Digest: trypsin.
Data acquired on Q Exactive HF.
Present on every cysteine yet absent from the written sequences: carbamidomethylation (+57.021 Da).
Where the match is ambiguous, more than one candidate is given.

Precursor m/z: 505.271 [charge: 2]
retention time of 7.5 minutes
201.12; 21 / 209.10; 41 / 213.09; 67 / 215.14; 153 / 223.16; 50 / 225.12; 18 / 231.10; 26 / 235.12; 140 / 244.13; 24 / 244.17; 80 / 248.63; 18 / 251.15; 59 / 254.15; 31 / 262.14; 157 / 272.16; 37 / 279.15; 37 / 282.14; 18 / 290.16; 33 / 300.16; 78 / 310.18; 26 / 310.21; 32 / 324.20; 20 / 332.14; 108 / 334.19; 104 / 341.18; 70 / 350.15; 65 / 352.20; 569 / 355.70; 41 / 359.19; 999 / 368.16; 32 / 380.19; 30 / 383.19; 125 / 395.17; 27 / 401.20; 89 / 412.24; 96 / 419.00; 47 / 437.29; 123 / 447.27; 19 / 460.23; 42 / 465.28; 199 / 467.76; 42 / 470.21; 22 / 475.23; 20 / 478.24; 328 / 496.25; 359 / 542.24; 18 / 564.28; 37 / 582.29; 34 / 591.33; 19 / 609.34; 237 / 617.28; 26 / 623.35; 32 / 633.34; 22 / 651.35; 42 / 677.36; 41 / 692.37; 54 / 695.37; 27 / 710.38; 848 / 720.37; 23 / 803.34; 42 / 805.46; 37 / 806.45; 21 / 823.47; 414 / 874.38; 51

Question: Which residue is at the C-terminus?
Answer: Lysine (K)

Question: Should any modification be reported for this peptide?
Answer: The answer is no.

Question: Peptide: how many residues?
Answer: Length: 9 residues.

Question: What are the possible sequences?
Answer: GEITIHPDK
Posterior probability: 0.99
Not ruled out: nothing close

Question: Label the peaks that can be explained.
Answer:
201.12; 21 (none) / 209.10; 41 (none) / 213.09; 67 (internal-PD) / 215.14; 153 (internal-IT) / 223.16; 50 (internal-IH-CO) / 225.12; 18 (none) / 231.10; 26 (none) / 235.12; 140 (internal-HP) / 244.13; 24 (y2-H2O) / 244.17; 80 (none) / 248.63; 18 (y4 2+) / 251.15; 59 (internal-IH) / 254.15; 31 (none) / 262.14; 157 (y2) / 272.16; 37 (a3) / 279.15; 37 (none) / 282.14; 18 (b3-H2O) / 290.16; 33 (none) / 300.16; 78 (b3) / 310.18; 26 (none) / 310.21; 32 (none) / 324.20; 20 (none) / 332.14; 108 (none) / 334.19; 104 (internal-TIH-H2O) / 341.18; 70 (y3-H2O) / 350.15; 65 (internal-HPD) / 352.20; 569 (internal-TIH) / 355.70; 41 (y6 2+) / 359.19; 999 (y3) / 368.16; 32 (none) / 380.19; 30 (none) / 383.19; 125 (b4-H2O) / 395.17; 27 (none) / 401.20; 89 (b4) / 412.24; 96 (y7 2+) / 419.00; 47 (none) / 437.29; 123 (none) / 447.27; 19 (none) / 460.23; 42 (none) / 465.28; 199 (internal-ITIH) / 467.76; 42 (y8-H2O 2+) / 470.21; 22 (none) / 475.23; 20 (none) / 478.24; 328 (y4-H2O) / 496.25; 359 (y4) / 542.24; 18 (none) / 564.28; 37 (none) / 582.29; 34 (none) / 591.33; 19 (y5-H2O) / 609.34; 237 (y5) / 617.28; 26 (none) / 623.35; 32 (a6) / 633.34; 22 (b6-H2O) / 651.35; 42 (b6) / 677.36; 41 (none) / 692.37; 54 (y6-H2O) / 695.37; 27 (none) / 710.38; 848 (y6) / 720.37; 23 (none) / 803.34; 42 (none) / 805.46; 37 (y7-H2O) / 806.45; 21 (none) / 823.47; 414 (y7) / 874.38; 51 (none)

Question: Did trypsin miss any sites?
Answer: None were missed.

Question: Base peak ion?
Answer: m/z 359.19, ion y3, the last 3 residues (PDK), charge 1+.

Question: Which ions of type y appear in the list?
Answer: y2, y3, y4, y5, y6 and y7.